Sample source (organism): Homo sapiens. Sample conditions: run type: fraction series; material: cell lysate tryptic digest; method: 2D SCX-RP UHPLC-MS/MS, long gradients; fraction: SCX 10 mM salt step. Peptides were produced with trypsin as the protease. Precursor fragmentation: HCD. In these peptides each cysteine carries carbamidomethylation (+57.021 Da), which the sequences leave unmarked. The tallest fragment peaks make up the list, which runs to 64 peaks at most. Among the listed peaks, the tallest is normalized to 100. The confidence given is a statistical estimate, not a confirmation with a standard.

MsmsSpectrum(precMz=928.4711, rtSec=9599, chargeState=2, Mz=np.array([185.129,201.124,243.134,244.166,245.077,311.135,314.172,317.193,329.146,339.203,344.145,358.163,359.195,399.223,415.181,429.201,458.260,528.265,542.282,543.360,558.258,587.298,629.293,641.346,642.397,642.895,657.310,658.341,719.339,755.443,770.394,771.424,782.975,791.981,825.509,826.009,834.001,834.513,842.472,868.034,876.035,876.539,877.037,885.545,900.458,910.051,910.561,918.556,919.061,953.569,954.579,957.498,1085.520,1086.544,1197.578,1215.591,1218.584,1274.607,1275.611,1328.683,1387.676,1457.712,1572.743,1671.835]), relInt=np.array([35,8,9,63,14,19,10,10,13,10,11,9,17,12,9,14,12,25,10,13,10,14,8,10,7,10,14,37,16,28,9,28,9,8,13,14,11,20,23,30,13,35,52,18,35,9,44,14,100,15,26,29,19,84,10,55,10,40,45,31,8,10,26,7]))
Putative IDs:
1. ALVDELEWEIAQ[Deamidated]VDPK	0.99
Modified residues: deamidation on Q12; Formula: C84H130N18O29; Monoisotopic mass: 1854.9251 Da; Precursor error: +1.4 ppm; Share of listed intensity explained: 43%; Protein's organism: Homo sapiens; Observed mass: 1854.928 Da; Residues the ladder does not order: A1-L2, P15-K16
Identified fragments: 1086.544 -> y9, 244.166 -> y2, 1215.591 -> y10, 658.341 -> y6, 185.129 -> b2, 900.458 -> y8, 1328.683 -> y11, 771.424 -> y7, 1572.743 -> y13, 528.265 -> b5, 1085.520 -> b9, 359.195 -> y3, 587.298 -> y5, 399.223 -> b4, 458.260 -> y4, 344.145 -> int(VDE), 558.258 -> int(ELEW), 641.346 -> b6, 1197.578 -> y10-H2O, 314.172 -> int(EIA), 1457.712 -> y12, 358.163 -> int(DEL), 770.394 -> b7, 415.181 -> int(AQ[Deamidated]VD), 1671.835 -> y14